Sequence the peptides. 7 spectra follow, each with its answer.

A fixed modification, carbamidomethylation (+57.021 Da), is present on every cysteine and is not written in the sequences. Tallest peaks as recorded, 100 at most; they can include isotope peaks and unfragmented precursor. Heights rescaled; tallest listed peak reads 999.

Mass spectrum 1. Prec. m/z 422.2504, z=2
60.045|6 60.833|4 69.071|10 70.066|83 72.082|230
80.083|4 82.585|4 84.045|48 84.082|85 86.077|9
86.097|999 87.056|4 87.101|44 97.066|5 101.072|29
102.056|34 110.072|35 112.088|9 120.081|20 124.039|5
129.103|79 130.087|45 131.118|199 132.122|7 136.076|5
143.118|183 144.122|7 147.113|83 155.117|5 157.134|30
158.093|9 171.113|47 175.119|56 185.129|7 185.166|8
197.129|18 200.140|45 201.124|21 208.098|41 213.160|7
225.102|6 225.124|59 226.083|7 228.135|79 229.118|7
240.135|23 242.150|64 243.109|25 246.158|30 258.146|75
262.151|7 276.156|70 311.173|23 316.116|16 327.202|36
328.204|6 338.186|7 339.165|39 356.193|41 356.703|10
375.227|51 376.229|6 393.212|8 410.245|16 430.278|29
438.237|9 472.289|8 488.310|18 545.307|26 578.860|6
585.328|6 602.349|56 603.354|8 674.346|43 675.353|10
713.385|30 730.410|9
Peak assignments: 147.113 -> y1, 276.156 -> y2, 375.227 -> y3, 488.310 -> y4, 602.349 -> y5, 730.410 -> y6, 242.150 -> b2, 356.193 -> b3, 129.103 -> y1-H2O, 130.087 -> y1-NH3, 258.146 -> y2-H2O, 585.328 -> y5-NH3, 713.385 -> y6-NH3, 356.703 -> y6-H2O++, 225.124 -> b2-NH3, 338.186 -> b3-H2O, 339.165 -> b3-NH3, 185.166 -> int(LV-CO), 200.140 -> int(NL-CO), 201.124 -> int(VE-CO), 213.160 -> int(LV), 228.135 -> int(NL), 229.118 -> int(VE), 243.109 -> int(QN), 327.202 -> int(NLV), 72.082 -> V immonium, 84.045 -> E-H2O immonium, 84.082 -> K-NH3 immonium, 86.097 -> L/I immonium, 87.056 -> N immonium, 101.072 -> Q immonium, 102.056 -> E immonium, 87.101 -> L/I immonium M+1, 328.204 -> int(NLV) M+1, 376.229 -> y3 M+1, 603.354 -> y5 M+1
Putative IDs:
  LQNLVEK - confident
Monoisotopic mass: 842.4862 Da | Observed mass: 842.486 Da

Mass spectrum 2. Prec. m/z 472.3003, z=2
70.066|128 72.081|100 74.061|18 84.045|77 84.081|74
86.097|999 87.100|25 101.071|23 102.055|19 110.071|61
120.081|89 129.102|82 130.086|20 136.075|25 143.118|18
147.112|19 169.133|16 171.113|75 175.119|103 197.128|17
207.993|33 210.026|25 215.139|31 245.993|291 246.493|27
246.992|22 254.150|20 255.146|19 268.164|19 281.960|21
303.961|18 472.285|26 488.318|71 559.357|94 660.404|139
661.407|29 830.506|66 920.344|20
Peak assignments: 175.119 -> y1, 488.318 -> y4, 559.357 -> y5, 660.404 -> y6, 830.506 -> y8, 171.113 -> b2, 143.118 -> a2, 197.128 -> int(LT-H2O), 215.139 -> int(LT), 72.081 -> V immonium, 74.061 -> T immonium, 86.097 -> L/I immonium, 87.100 -> L/I immonium M+1, 661.407 -> y6 M+1
Putative IDs:
  LGLTATLVR - confident
Monoisotopic mass: 942.5862 Da | Observed mass: 942.586 Da

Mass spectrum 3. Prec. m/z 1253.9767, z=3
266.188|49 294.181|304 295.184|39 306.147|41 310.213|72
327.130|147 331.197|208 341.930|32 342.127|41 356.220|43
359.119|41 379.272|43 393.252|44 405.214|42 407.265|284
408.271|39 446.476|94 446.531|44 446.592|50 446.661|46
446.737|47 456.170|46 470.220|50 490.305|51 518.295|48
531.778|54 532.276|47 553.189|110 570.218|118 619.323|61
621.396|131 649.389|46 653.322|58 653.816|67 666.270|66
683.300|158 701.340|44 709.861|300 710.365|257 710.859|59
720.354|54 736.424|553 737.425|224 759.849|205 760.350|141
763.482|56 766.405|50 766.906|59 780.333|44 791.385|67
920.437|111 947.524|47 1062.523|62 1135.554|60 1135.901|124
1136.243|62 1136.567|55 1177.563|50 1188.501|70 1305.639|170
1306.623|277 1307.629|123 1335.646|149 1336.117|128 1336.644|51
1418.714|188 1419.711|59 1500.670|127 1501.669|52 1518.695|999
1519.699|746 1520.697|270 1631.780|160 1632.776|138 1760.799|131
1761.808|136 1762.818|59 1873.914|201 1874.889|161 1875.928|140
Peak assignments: 331.197 -> y3, 720.354 -> y7, 791.385 -> y8, 920.437 -> y9, 1177.563 -> y11, 1306.623 -> y12, 653.816 -> y12++, 1518.695 -> y14, 759.849 -> y14++, 1631.780 -> y15, 1760.799 -> y16, 1873.914 -> y17, 356.220 -> b3, 649.389 -> b6, 1500.670 -> y14-H2O, 621.396 -> a6, 294.181 -> int(PPV), 310.213 -> int(PVL), 327.130 -> int(DPN), 359.119 -> int(NDE), 407.265 -> int(PPVL), 570.218 -> int(PNDEN), 683.300 -> int(PNDENL), 295.184 -> int(PPV) M+1, 408.271 -> int(PPVL) M+1, 760.350 -> y14++ M+1, 1307.629 -> y12 M+1, 1501.669 -> y14-H2O M+1, 1519.699 -> y14 M+1, 1520.697 -> y14 M+2, 1632.776 -> y15 M+1, 1761.808 -> y16 M+1, 1762.818 -> y16 M+2
Putative IDs:
  LLEPPVLTLDPNDENLILEIPDEKEEATSNSPSK - probable
Monoisotopic mass: 3758.8990 Da | Observed mass: 3758.908 Da

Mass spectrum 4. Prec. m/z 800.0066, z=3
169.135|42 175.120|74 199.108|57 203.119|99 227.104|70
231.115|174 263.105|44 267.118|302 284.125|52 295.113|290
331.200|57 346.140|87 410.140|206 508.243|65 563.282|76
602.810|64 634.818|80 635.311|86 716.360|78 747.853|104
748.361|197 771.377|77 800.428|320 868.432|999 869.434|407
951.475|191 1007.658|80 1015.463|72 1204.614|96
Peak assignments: 175.120 -> y1, 771.377 -> y7, 868.432 -> y8, 1015.463 -> y9, 508.243 -> y9++, 747.853 -> y14++, 295.113 -> b2, 410.140 -> b3, 951.475 -> y9-CH4SO, 1204.614 -> y12-CH4SO, 231.115 -> b2-CH4SO, 346.140 -> b3-CH4SO, 267.118 -> a2, 199.108 -> int(PE-CO), 227.104 -> int(PE), 263.105 -> int(FD), 284.125 -> int(PEG), 869.434 -> y8 M+1
Putative IDs:
  M[+15.9949]FDYTDDPEGPVM[+15.9949]PGSHSVER - probable
Monoisotopic mass: 2396.9889 Da | Observed mass: 2396.998 Da

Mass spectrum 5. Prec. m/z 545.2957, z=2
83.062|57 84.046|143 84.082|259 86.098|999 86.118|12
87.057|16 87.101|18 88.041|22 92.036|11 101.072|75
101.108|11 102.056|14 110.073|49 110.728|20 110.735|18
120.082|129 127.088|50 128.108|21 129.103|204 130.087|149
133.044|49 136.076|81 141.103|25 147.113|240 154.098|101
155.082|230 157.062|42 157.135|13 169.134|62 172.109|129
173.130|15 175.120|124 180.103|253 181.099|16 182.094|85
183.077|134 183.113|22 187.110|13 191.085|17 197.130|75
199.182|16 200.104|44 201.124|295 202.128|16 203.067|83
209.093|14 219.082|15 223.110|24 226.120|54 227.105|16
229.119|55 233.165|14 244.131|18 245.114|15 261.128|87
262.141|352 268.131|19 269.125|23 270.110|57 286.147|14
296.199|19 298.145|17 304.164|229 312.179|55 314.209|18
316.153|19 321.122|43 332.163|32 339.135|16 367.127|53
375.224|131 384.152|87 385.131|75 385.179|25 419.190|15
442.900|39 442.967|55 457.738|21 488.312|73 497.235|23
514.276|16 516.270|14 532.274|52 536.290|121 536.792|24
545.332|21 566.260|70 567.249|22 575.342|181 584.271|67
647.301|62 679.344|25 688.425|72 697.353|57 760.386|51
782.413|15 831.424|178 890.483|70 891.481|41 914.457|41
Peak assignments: 147.113 -> y1, 262.141 -> y2, 375.224 -> y3, 488.312 -> y4, 575.342 -> y5, 688.425 -> y6, 890.483 -> y8, 200.104 -> b2, 129.103 -> y1-H2O, 130.087 -> y1-NH3, 244.131 -> y2-H2O, 245.114 -> y2-NH3, 182.094 -> b2-H2O, 183.077 -> b2-NH3, 269.125 -> b3-H2O, 270.110 -> b3-NH3, 384.152 -> b4-H2O, 497.235 -> b5-H2O, 584.271 -> b6-H2O, 697.353 -> b7-H2O, 101.072 -> a1, 172.109 -> a2, 536.290 -> prec-H2O++, 173.130 -> int(LS-CO), 183.113 -> int(LS-H2O), 201.124 -> int(LS), 203.067 -> int(SD), 229.119 -> int(DL), 296.199 -> int(LSL-H2O), 314.209 -> int(LSL), 316.153 -> int(SDL), 84.046 -> Q-NH3 immonium, 84.082 -> K-NH3 immonium, 86.098 -> L/I immonium, 88.041 -> D immonium, 101.108 -> K immonium, 87.101 -> L/I immonium M+1, 202.128 -> int(LS) M+1, 536.792 -> prec-H2O++ M+1, 891.481 -> y8 M+1
Putative IDs:
  QASDLSLIDK - confident
Monoisotopic mass: 1088.5714 Da | Observed mass: 1088.577 Da

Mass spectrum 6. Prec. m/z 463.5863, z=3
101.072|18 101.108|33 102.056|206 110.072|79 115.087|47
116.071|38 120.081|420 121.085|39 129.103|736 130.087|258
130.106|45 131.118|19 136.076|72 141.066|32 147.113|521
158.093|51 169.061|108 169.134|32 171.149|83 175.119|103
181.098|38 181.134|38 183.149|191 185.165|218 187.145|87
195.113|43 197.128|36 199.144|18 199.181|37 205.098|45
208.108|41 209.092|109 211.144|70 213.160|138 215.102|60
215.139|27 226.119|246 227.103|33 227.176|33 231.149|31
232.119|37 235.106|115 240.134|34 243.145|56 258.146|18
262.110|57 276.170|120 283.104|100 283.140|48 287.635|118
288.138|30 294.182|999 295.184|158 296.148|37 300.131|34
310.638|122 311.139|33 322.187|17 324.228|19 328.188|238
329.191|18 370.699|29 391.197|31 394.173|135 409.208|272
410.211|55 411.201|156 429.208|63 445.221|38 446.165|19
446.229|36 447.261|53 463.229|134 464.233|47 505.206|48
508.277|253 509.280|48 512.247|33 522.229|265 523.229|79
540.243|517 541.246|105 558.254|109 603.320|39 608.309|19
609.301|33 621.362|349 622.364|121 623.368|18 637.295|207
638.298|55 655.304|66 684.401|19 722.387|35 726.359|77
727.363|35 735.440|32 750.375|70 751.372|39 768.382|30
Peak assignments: 147.113 -> y1, 294.182 -> y2, 409.208 -> y3, 508.277 -> y4, 621.362 -> y5, 429.208 -> b4, 558.254 -> b5, 655.304 -> b6, 768.382 -> b7, 129.103 -> y1-H2O, 130.087 -> y1-NH3, 276.170 -> y2-H2O, 391.197 -> y3-H2O, 169.061 -> b2-H2O, 283.104 -> b3-H2O, 411.201 -> b4-H2O, 540.243 -> b5-H2O, 637.295 -> b6-H2O, 750.375 -> b7-H2O, 102.056 -> a1, 183.149 -> int(PI-CO), 185.165 -> int(LV-CO), 199.181 -> int(IL-CO), 209.092 -> int(EP-H2O), 211.144 -> int(PI), 213.160 -> int(LV), 215.102 -> int(VD), 227.103 -> int(EP), 227.176 -> int(IL), 240.134 -> int(KE-H2O), 243.145 -> int(NK), 258.146 -> int(KE), 324.228 -> int(PIL), 328.188 -> int(LVD), 101.108 -> K immonium, 120.081 -> F immonium, 121.085 -> F immonium M+1, 130.106 -> y1-H2O M+1, 295.184 -> y2 M+1, 329.191 -> int(LVD) M+1, 410.211 -> y3 M+1, 509.280 -> y4 M+1, 541.246 -> b5-H2O M+1, 622.364 -> y5 M+1, 623.368 -> y5 M+2, 638.298 -> b6-H2O M+1, 751.372 -> b7-H2O M+1
Putative IDs:
  EGNKEPILVDFK - confident
Monoisotopic mass: 1387.7347 Da | Observed mass: 1387.737 Da

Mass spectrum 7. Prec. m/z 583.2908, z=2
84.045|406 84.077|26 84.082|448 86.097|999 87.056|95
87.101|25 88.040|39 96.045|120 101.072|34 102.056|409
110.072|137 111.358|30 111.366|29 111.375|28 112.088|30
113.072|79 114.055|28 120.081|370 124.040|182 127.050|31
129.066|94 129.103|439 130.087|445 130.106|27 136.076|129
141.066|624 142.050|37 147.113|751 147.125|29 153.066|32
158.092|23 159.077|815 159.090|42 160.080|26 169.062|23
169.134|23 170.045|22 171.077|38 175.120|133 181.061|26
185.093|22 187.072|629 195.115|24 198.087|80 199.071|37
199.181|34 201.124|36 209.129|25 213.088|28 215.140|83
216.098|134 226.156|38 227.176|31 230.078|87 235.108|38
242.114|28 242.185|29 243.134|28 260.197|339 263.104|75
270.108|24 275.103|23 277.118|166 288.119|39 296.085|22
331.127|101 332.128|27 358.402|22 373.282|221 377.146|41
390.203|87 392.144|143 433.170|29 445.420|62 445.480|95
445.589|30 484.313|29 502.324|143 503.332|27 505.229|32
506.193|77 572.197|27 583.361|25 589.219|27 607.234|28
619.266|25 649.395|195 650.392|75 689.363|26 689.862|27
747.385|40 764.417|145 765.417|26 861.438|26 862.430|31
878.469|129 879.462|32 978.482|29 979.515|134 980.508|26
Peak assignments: 147.113 -> y1, 260.197 -> y2, 373.282 -> y3, 502.324 -> y4, 649.395 -> y5, 764.417 -> y6, 878.469 -> y7, 979.515 -> y8, 187.072 -> b2, 288.119 -> b3, 129.103 -> y1-H2O, 130.087 -> y1-NH3, 242.185 -> y2-H2O, 484.313 -> y4-H2O, 861.438 -> y7-NH3, 169.062 -> b2-H2O, 270.108 -> b3-H2O, 159.077 -> a2, 198.087 -> int(TN-H2O), 199.181 -> int(LL-CO), 215.140 -> int(EL-CO), 216.098 -> int(TN), 227.176 -> int(LL), 230.078 -> int(ND), 235.108 -> int(DF-CO), 243.134 -> int(EL), 263.104 -> int(DF), 277.118 -> int(FE), 331.127 -> int(TND), 377.146 -> int(NDF), 390.203 -> int(FEL), 392.144 -> int(DFE), 505.229 -> int(DFEL), 506.193 -> int(NDFE), 84.045 -> E-H2O immonium, 84.082 -> K-NH3 immonium, 86.097 -> L/I immonium, 87.056 -> N immonium, 88.040 -> D immonium, 102.056 -> E immonium, 120.081 -> F immonium, 87.101 -> L/I immonium M+1, 130.106 -> y1-H2O M+1, 160.080 -> a2 M+1, 332.128 -> int(TND) M+1, 503.332 -> y4 M+1, 765.417 -> y6 M+1
Putative IDs:
  GETNDFELLK - confident
Monoisotopic mass: 1164.5663 Da | Observed mass: 1164.567 Da

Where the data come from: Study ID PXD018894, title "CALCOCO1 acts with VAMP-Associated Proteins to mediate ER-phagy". The sample was obtained from Homo sapiens. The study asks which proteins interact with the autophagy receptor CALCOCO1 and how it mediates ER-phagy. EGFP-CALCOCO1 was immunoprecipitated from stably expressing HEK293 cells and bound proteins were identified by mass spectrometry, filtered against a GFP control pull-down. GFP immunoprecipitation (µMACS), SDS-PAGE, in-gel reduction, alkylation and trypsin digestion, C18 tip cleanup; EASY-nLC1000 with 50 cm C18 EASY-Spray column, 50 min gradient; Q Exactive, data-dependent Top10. Sample conditions: strain: Flp-In T-REx HEK293; material: cell lysate; genotype: stable expression of EGFP-CALCOCO1; treatment: bait: EGFP-CALCOCO1; extract: GFP immunoprecipitate. The peptides come from proteins digested with trypsin. Spectra from Q Exactive, fragmentation method HCD.